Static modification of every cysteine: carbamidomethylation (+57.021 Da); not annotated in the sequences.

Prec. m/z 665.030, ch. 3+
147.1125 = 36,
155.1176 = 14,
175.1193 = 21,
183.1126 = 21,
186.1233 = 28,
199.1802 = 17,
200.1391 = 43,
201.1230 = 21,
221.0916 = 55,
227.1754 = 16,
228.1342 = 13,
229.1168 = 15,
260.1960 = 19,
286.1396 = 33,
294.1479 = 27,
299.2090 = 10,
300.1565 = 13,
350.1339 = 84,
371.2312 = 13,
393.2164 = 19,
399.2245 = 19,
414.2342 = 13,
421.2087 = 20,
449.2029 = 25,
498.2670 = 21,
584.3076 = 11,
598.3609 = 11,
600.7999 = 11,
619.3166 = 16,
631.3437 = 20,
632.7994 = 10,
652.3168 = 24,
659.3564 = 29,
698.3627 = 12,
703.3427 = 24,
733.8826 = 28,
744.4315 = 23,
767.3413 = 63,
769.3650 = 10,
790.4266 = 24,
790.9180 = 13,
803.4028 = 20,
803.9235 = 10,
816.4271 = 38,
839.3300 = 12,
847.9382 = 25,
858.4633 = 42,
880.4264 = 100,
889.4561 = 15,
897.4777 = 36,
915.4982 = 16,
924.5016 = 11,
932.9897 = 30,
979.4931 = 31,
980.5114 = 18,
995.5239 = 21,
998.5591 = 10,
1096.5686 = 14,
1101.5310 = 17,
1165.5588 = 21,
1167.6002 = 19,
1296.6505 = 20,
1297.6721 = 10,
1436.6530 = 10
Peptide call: KAVDIAVEATHNLNEQLK (0.99)
Modifications: none
Theoretical neutral mass: 1992.0640 Da
Bond coverage: 15 of 17
Organism: Nasonia vitripennis
Fragment ions:
- 147.1125: y1
- 260.1960: y2
- 631.3437: y5
- 744.4315: y6
- 858.4633: y7
- 995.5239: y8
- 498.2670: y8++
- 1096.5686: y9
- 1167.6002: y10
- 584.3076: y10++
- 1296.6505: y11
- 698.3627: y12++
- 733.8826: y13++
- 790.4266: y14++
- 847.9382: y15++
- 897.4777: y16++
- 932.9897: y17++
- 200.1391: b2
- 299.2090: b3
- 414.2342: b4
- 598.3609: b6
- 998.5591: b10
- 371.2312: y3-NH3
- 183.1126: b2-NH3
- 659.3564: p-NH3+++
- 286.1396: AVD internal
- 300.1565: DIA internal
- 399.2245: AVDI internal
Likely also present: YGEVIDCVVM[+15.9949]K/2 at m/z 664.82, with b2 221.0916, y2 294.1479, b3 350.1339, y3 393.2164, b4 449.2029, y5 652.3168, y6 767.3413, y7 880.4264, y8 979.4931, y10 1165.5588

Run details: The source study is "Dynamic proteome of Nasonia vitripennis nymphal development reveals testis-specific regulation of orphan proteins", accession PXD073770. The sample derives from Nasonia vitripennis. Digest: trypsin. Acquisition was done on Q Exactive HF.